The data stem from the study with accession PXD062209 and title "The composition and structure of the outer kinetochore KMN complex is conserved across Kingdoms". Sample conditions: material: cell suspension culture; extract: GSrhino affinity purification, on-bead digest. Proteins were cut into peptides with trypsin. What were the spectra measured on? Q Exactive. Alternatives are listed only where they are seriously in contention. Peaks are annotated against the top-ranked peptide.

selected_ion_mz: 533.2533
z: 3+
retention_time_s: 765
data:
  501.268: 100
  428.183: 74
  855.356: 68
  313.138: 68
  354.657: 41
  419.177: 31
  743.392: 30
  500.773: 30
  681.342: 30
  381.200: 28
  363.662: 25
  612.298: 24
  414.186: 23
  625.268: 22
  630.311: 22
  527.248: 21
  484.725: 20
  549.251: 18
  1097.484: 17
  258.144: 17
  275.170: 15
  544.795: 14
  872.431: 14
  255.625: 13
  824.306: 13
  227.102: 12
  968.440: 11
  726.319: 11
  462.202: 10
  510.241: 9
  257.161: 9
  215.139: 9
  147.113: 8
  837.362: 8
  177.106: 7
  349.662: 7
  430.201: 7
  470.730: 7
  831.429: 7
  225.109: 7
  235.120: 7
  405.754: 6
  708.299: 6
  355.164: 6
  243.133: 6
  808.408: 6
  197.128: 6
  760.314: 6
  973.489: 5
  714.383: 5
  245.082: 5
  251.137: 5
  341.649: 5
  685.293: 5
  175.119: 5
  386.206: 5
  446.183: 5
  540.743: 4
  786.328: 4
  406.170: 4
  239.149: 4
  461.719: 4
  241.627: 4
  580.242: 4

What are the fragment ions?
y1 147.11, internal EI-28 215.14, internal EP 227.10, internal EI 243.13, y4(2+) 251.14, b4(2+) 255.63, y2-18 257.16, y2-17 258.14, y2 275.17, b5(2+) 313.14, b6-18(2+) 354.66, internal PEQ 355.16, b6(2+) 363.66, b3 381.20, y3-18 386.21, b7-18(2+) 419.18, b7(2+) 428.18, b8(2+) 484.73, y4 501.27, b4 510.24, precursor-18(3+) 527.25, b9(2+) 549.25, y5-18 612.30, b5 625.27, y5 630.31, b6-18 708.30, b6 726.32, y6 743.39, b7 855.36, y7 872.43, b8 968.44, y8 973.49, b9 1097.48

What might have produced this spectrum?
RSHEDTEIEPEQK (prob. 99%)